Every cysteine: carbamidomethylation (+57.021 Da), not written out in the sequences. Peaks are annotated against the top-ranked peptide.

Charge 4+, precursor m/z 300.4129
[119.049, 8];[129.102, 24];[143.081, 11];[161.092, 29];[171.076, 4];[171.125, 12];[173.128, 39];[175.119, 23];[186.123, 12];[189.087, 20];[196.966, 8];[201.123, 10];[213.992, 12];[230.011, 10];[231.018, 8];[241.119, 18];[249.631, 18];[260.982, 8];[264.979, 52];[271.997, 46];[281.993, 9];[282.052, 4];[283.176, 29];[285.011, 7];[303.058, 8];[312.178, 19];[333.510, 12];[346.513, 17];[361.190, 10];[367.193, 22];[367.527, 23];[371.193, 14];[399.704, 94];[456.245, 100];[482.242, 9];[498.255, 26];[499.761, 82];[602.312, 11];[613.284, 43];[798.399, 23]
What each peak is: 161.092 [TS-CO internal]; 171.076 [TS-H2O internal]; 173.128 [a2]; 175.119 [y1]; 186.123 [GK internal]; 189.087 [TS internal]; 201.123 [b2]; 241.119 [y3-NH3^2+]; 249.631 [y3^2+]; 312.178 [y2]; 333.510 [y8^3+]; 367.193 [y9^3+]; 367.527 [y9^3+ iso1]; 371.193 [y5^2+]; 399.704 [y6^2+]; 456.245 [y7^2+]; 498.255 [y3]; 499.761 [y8^2+]; 613.284 [y4]; 798.399 [y6]
Candidates:
1. VTSLGKDWHR: 0.99
Mods: none
Residues whose order the peaks leave open: none

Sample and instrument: Sample origin: Homo sapiens. The proteins had been digested by trypsin. Ions fragmented via HCD.